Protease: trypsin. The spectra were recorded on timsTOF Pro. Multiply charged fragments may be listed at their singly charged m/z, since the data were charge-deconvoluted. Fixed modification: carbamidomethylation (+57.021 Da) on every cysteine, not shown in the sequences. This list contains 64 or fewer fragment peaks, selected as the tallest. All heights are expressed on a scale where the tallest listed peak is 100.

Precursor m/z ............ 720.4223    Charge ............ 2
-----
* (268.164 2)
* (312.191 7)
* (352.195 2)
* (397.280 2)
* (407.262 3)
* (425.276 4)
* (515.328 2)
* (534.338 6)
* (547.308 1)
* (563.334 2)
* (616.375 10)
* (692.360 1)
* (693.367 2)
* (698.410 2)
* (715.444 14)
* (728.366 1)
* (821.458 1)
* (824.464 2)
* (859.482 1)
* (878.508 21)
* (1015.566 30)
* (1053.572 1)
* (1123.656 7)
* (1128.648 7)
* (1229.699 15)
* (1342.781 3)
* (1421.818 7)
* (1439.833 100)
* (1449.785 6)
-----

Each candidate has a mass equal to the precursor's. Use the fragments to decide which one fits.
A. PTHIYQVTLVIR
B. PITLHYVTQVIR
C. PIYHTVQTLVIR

The answer is B, PITLHYVTQVIR. For the b and y ions, the match counts are 2 for A, 12 for B and 3 for C.

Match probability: 0.99
Marked peaks:
515.328 → y4
616.375 → y5 +T
715.444 → y6 +V
878.508 → y7 +Y
1015.566 → y8 +H
1128.648 → y9 +L
1229.699 → y10 +T
1342.781 → y11 +I
312.191 → b3 +PIT
425.276 → b4 +L
824.464 → b7 +HYV
1053.572 → b9 +TQ
407.262 → b4-H2O
397.280 → a4
1439.833 → precursor
352.195 → internal TLH